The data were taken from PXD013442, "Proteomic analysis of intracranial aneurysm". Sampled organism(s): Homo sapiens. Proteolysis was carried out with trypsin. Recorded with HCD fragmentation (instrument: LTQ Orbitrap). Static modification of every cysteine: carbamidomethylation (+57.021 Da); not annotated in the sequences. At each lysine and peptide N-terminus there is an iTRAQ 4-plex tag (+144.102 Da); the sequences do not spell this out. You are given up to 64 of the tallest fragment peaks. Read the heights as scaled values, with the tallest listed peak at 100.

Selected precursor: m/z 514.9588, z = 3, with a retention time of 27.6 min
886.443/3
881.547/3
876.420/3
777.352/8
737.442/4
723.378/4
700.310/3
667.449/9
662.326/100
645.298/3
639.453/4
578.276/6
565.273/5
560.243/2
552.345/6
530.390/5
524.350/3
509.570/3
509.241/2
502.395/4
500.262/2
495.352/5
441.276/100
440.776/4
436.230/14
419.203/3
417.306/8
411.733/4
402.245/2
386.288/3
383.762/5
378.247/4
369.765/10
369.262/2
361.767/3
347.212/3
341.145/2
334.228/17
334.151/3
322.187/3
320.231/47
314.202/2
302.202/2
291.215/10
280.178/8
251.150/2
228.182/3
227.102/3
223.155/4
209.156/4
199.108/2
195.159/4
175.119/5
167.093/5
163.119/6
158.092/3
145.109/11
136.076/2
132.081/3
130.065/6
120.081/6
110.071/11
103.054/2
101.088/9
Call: KLHVDPENFR - very high
Monoisotopic mass: 1541.8558 Da
Intensity explained: 65%
Cleavages seen: 9 of 9
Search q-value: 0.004
Precursor neutral mass: 1541.855 Da
Peak annotations: Imm-H (110.071); Imm-F (120.081); intact tag (145.109); y(1)-17 (158.092); y(1) (175.119); internal PE-28 (199.108); b(1)^2 (209.156); internal LH-28 (223.155); internal PE (227.102); internal LH (251.150); y(2) (322.187); b(3)^2 (334.228); internal PEN (341.145); b(4)^2 (383.762); b(1) (417.306); y(3)-17 (419.203); y(3) (436.230); b(5)^2 (441.276); a(2) (502.395); b(2) (530.390); y(4) (565.273); a(3) (639.453); y(5)-17 (645.298); y(5) (662.326); b(3) (667.449); y(6) (777.352); y(7) (876.420); b(5) (881.547)